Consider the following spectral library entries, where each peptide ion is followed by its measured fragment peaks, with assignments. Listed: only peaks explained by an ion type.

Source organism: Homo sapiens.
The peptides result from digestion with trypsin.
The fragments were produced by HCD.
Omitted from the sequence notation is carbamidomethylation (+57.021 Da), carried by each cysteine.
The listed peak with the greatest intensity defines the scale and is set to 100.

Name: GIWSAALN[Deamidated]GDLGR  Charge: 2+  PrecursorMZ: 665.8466
(143.119, 20) <a2>
(159.093, 100) <imm(W)>
(171.115, 8) <b2>
(345.226, 46) <y3>
(357.195, 12) <b3>
(497.256, 8) <b5-H2O>
(517.278, 50) <y5>
(568.294, 7) <b6-H2O>
(586.300, 9) <b6>
(632.306, 100) <y6>
(745.387, 74) <y7>
(816.427, 83) <y8>
(887.469, 52) <y9>
(974.500, 64) <y10>
Posterior probability: 99%

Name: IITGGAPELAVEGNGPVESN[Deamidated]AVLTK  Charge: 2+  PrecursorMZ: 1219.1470
(216.099, 17) <int. TGG>
(227.103, 21) <int. PE>
(248.161, 25) <y2>
(287.134, 16) <int. TGGA>
(340.187, 48) <int. PEL>
(361.245, 66) <y3>
(411.225, 16) <int. APEL>
(460.315, 19) <y4>
(513.304, 49) <b6>
(531.351, 48) <y5>
(646.378, 23) <y6>
(733.404, 22) <y7>
(852.485, 17) <b9>
(862.458, 20) <y8>
(963.006, 52) <y19++>
(1058.586, 25) <y10>
(1115.601, 54) <y11>
(1286.655, 100) <y13>
(1415.710, 68) <y14>
(1585.816, 29) <y16>
(1924.995, 58) <y19>
Posterior probability: 99%

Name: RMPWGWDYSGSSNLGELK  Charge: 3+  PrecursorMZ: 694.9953
(147.113, 12) <y1>
(159.092, 25) <imm(W)>
(244.110, 8) <int. WG>
(251.102, 16) <int. YS>
(260.197, 17) <y2>
(288.149, 20) <b2>
(446.262, 25) <y4>
(543.291, 8) <a4>
(559.346, 9) <y5>
(571.283, 24) <b4>
(628.305, 37) <b5>
(673.387, 13) <y6>
(760.423, 19) <y7>
(786.389, 11) <a6>
(814.382, 20) <b6>
(887.449, 15) <y9-NH3>
(904.477, 54) <y9>
(929.409, 100) <b7>
(991.508, 50) <y10>
(1092.479, 15) <b8>
(1154.560, 10) <y11>
Posterior probability: 99%